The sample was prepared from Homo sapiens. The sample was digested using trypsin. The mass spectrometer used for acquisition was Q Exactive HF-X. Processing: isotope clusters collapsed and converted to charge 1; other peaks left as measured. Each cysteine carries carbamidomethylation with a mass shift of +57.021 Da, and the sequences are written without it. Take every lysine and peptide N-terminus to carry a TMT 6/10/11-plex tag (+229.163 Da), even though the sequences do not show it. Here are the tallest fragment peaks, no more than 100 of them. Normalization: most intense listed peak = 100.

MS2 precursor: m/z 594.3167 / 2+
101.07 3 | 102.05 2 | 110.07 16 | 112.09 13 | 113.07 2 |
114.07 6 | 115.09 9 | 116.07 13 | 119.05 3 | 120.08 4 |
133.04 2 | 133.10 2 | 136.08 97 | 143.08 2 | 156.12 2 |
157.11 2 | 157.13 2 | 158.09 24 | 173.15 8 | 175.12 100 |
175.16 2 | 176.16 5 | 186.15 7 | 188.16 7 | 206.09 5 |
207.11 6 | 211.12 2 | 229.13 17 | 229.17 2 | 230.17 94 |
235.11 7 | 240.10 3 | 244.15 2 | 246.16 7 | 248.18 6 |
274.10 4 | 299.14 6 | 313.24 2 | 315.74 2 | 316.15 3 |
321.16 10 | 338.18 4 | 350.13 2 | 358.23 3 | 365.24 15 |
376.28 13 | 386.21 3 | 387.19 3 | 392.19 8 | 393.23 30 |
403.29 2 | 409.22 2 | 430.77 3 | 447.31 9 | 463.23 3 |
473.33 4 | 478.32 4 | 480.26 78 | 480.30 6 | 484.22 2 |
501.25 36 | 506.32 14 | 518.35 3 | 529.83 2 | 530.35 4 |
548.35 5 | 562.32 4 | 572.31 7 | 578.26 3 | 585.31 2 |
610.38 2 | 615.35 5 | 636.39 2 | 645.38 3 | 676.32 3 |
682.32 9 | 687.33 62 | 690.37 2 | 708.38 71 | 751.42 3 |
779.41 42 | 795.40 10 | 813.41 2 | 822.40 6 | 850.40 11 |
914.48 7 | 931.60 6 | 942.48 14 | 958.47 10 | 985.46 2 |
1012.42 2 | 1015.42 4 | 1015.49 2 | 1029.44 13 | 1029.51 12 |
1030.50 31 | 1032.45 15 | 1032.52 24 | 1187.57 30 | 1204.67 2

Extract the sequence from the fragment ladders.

The precursor, m/z 594.3167 with charge state 2+, has neutral mass 1186.619 Da.

y-ion series, C-terminus onward, starting at 19.018 (water plus a proton):
y1 175.12: +156.10 = R
y2 246.16: +71.04 = A
y3 409.22: +163.06 = Y
y4 480.26: +71.04 = A
y6 682.32: +202.06 = a mass that would fit A + M, or D + S
y7 795.40: +113.08 = L/I
From the last y ion to the whole peptide (MH+): 392.23 = Y with the terminal +229.16

The b ladder begins at 1.007 (a proton) and is read from the N-terminus:
b1 393.23: +392.22 = Y with the terminal +229.16
b2 506.32: +113.09 = L/I
b4 708.38: +202.06 = a mass that would fit A + M, or D + S
b5 779.41: +71.03 = A
b6 942.48: +163.07 = Y
MH+ - H2O - last b ion: 227.14 = a mass that would fit A + R, or L/I + N, or Q + V

From these steps alone: YL<gap 202.06>AYAR. L is written for L/I.

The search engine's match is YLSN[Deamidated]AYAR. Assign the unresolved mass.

202.06: SN[Deamidated], 202.059 by calculation
The peptide's calculated mass is 1186.619 Da.

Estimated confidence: 0.99
Fragment ions: 175.12 y1; 246.16 y2; 409.22 y3; 480.26 y4; 682.32 y6; 795.40 y7; 393.23 b1; 506.32 b2; 708.38 b4; 779.41 b5; 942.48 b6; 157.11 y1-H2O; 158.09 y1-NH3; 229.13 y2-NH3; 392.19 y3-NH3; 463.23 y4-NH3; 578.26 y5-NH3; 690.37 b4-H2O; 365.24 a1; 478.32 a2; 751.42 a5; 914.48 a6; 585.31 precursor-H2O^2; 207.11 internal AY-CO; 235.11 internal AY; 274.10 internal SN[Deamidated]A; 316.15 internal LSN[Deamidated]; 350.13 internal N[Deamidated]AY; 387.19 internal LSN[Deamidated]A; 112.09 imm. R-NH3; 136.08 imm. Y; 230.17 whole tag